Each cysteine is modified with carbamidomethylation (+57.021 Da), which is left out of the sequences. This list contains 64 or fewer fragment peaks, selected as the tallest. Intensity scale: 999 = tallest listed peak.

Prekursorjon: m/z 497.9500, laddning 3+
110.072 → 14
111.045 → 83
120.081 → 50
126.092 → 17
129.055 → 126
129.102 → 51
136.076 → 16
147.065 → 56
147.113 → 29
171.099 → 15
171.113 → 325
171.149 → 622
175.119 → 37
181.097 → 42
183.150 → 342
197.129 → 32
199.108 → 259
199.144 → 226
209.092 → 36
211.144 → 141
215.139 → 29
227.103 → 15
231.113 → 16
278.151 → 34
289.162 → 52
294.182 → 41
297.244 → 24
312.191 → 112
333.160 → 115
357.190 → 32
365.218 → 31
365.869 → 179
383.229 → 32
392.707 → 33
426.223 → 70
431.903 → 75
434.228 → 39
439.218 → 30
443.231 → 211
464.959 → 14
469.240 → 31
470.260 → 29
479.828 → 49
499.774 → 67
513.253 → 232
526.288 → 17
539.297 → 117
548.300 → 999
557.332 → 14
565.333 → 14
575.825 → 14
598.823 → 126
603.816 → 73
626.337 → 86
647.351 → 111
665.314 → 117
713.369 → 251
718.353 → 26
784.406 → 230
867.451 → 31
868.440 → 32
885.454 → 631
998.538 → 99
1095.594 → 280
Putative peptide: VVPTPITASLSHNR
P(correct): 99%
Modifications: none
Chemical formula: C65H110N20O20
Monoisotopic mass: 1490.8205 Da
Share of listed intensity explained: 82%
Protein: tRNA-splicing endonuclease subunit Sen15 (TSEN15, Q8WW01)
Species: Homo sapiens
Observed mass: 1490.828 Da
Residues whose order the peaks leave open: none
Peak labels: 110.072 is immonium H, 171.113 is int PT-28, 171.149 is a2, 175.119 is y1, 181.097 is int PT-18, 183.150 is int PI-28, 197.129 is int VP, 199.108 is int PT, 199.144 is b2, 211.144 is int PI, 215.139 is int IT, 289.162 is y2, 294.182 is int TPI-18, 312.191 is int TPI, 357.190 is y6^2, 383.229 is int PITA, 392.707 is y7^2, 426.223 is y3, 431.903 is y12^3, 434.228 is y8-18^2, 443.231 is y8^2, 470.260 is int PITAS, 499.774 is y9^2, 513.253 is y4, 539.297 is y10-18^2, 548.300 is y10^2, 598.823 is y11^2, 626.337 is y5, 647.351 is y12^2, 713.369 is y6, 784.406 is y7, 867.451 is y8-18, 885.454 is y8, 998.538 is y9, 1095.594 is y10

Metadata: The sample derives from Homo sapiens. Acquired with HCD fragmentation.